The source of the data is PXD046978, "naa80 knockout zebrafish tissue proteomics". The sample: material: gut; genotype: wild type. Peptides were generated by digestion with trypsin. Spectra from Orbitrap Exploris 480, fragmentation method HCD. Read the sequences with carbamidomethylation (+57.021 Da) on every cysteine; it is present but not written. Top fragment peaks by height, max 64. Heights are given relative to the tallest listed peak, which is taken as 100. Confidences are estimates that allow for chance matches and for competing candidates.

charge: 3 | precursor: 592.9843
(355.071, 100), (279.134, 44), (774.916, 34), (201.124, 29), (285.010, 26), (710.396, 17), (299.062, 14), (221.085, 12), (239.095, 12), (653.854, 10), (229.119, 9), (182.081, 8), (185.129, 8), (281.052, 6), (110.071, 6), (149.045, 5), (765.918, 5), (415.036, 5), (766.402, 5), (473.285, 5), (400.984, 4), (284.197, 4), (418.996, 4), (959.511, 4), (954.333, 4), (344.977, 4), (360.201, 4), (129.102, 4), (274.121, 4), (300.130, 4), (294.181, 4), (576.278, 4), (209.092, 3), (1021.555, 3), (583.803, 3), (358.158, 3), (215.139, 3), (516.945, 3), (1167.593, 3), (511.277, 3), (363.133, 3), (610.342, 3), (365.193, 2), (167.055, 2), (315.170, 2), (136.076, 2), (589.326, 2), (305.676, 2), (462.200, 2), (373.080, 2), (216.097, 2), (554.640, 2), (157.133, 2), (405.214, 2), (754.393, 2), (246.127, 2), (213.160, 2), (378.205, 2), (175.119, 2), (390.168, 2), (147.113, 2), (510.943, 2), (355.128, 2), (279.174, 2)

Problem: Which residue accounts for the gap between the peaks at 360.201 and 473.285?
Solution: The observed gap, 113.084, agrees with the residue mass of leucine or isoleucine (L/I), 113.084.

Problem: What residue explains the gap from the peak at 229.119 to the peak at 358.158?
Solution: The residue mass of glutamate (E) is 129.043, which matches the gap of 129.039.

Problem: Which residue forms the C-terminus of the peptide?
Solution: Residue: arginine (R).

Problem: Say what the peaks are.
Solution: 774.916 -> y14++, 201.124 -> a2, 710.396 -> y13++, 653.854 -> y12++, 229.119 -> b2, 110.071 -> H immonium, 765.918 -> y14-H2O++, 766.402 -> b14++, 473.285 -> y4, 360.201 -> y3, 1021.555 -> y10, 358.158 -> b3, 516.945 -> y14+++, 1167.593 -> b11, 511.277 -> y10++, 610.342 -> y5, 365.193 -> internal HIN, 589.326 -> y11++, 305.676 -> y5++, 216.097 -> internal AGS, 554.640 -> y15+++, 754.393 -> y7, 175.119 -> y1

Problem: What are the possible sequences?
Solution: DLEIERPVAGSHINAR
Confidence in the match: high
Next best: none found